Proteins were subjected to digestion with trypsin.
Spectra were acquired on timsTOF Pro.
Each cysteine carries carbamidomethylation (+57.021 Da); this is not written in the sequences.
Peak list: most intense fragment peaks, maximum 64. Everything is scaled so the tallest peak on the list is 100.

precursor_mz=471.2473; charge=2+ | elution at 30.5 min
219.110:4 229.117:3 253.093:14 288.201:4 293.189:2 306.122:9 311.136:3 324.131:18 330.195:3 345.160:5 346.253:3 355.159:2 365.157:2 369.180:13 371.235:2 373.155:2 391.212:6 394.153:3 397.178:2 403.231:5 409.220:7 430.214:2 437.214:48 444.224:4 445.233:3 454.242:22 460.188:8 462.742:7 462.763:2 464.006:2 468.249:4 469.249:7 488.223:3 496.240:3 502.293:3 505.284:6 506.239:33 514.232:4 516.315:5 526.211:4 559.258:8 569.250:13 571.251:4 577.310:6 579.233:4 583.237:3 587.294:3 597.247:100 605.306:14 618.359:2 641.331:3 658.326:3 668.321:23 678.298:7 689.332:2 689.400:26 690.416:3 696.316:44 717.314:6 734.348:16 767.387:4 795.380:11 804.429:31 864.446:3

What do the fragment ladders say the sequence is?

Precursor (2+) at m/z 471.2473: neutral mass 940.480 Da.

y series, reading in from the C-terminus, initial value water plus a proton (19.018):
y? 505.284: +486.266 = a gap (residues unknown)
y? 618.359: +113.075 = L/I
y? 689.400: +71.041 = A
y? 804.429: +115.029 = D
Whole peptide (MH+) minus the last y ion: 137.06 = H

b ions in order from the N-terminus, measured from a proton (1.007):
b2 253.093: +252.086 = possibly D + H
b3 324.131: +71.038 = A
b4 437.214: +113.083 = L/I
b5 597.247: +160.033 = C(+57.02)
b6 696.316: +99.069 = V
b7 795.380: +99.064 = V
Subtracting water and the last b ion from MH+: 128.10 = K

The matching peptide is HDALCVVK; 940.480 Da is its calculated mass. Telling L from I takes more than these masses.

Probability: 99%
Annotated peaks:
ion	m/z
b4++	219.110
b2	253.093
b3-H2O	306.122
b3	324.131
internal ALC	345.160
a4	409.220
b4	437.214
internal ALCV	444.224
internal DALC	460.188
y4	505.284
a5	569.250
b5-H2O	579.233
b5	597.247
y5	618.359
a6	668.321
b6-H2O	678.298
y6	689.400
b6	696.316
a7	767.387
b7	795.380
y7	804.429